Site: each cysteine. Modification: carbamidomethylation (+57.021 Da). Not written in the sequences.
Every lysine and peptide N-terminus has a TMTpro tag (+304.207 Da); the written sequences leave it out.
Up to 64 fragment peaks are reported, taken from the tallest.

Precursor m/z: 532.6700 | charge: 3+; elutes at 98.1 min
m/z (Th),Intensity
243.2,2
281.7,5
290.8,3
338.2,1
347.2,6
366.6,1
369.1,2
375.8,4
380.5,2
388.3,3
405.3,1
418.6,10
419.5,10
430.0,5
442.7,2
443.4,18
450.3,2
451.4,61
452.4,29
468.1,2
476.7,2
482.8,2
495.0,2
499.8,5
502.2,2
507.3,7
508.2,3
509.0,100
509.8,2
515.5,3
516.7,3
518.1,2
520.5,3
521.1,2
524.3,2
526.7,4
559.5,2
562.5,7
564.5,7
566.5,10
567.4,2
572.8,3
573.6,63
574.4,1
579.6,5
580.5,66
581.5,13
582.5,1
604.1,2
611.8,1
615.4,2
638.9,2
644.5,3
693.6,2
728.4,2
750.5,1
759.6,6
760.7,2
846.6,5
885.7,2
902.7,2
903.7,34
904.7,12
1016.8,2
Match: ILLDSGLEK (99%)
Modifications: only the fixed ones | Formula: C60[13C]14H128N12[15N]4O21 | Monoisotopic mass: 1594.9791 Da | Protein's organism: Homo sapiens | Order not shown by the fragments: I1-L3
Peak labels: 451.4 y1, 580.5 y2, 290.8 y2^2+, 375.8 y4^2+, 644.5 b3, 759.6 b4, 380.5 b4^2+, 846.6 b5, 903.7 b6, 1016.8 b7, 509.0 b7^2+, 573.6 b8^2+, 562.5 y2-H2O, 443.4 b6-H2O^2+, 564.5 b8-H2O^2+, 581.5 y2 isotope, 760.7 b4 isotope, 904.7 b6 isotope

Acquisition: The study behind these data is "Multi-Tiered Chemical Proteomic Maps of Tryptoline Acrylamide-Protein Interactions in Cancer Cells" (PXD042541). This one is from Homo sapiens. Recorded for this sample: strain: Ramos; material: cells. The proteins had been digested by trypsin. The fragmentation method was CID. Fragment masses are of low resolution, good to about 0.5 m/z.